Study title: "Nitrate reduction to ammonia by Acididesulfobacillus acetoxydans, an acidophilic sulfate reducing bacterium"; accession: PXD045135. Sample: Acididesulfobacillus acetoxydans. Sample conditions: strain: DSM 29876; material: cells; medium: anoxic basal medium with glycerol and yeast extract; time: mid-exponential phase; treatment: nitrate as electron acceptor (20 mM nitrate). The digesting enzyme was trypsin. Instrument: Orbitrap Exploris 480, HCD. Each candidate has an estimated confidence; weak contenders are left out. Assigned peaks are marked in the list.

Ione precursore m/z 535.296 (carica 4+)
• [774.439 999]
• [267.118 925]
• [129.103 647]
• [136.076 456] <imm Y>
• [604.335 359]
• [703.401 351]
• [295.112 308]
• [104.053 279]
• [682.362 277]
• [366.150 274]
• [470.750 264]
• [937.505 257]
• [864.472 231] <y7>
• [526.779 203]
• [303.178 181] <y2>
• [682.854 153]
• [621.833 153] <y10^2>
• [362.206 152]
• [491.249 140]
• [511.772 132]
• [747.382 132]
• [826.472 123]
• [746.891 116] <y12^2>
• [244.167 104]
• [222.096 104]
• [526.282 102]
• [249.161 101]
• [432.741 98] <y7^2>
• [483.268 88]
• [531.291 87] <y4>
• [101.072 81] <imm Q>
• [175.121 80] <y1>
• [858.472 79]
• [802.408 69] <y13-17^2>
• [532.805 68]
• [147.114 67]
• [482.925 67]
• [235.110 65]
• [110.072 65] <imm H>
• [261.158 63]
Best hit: LKIYQSYYSKPVHLDQR
Estimated probability: 90%
Chemical formula: C99H152N26O27; Cleavages seen: 6 of 16; From protein: Peptidase M29 aminopeptidase II (DEACI_1959, A0A8S0W925); Taxon: Acididesulfobacillus acetoxydans; Observed mass: 2137.155 Da; Residues whose order the peaks leave open: L1-Q5, S6-Y7, Y8-K10, P11-H13, L14-D15
Likely co-fragmented peptide: MYAVIETGGK, charge 2, m/z 534.78; its peaks: y1 147.114, y3 261.158, b2 295.112, y4 362.206, b3 366.150, y5 491.249, y6 604.335, y7 703.401, y8 774.439, y9 937.505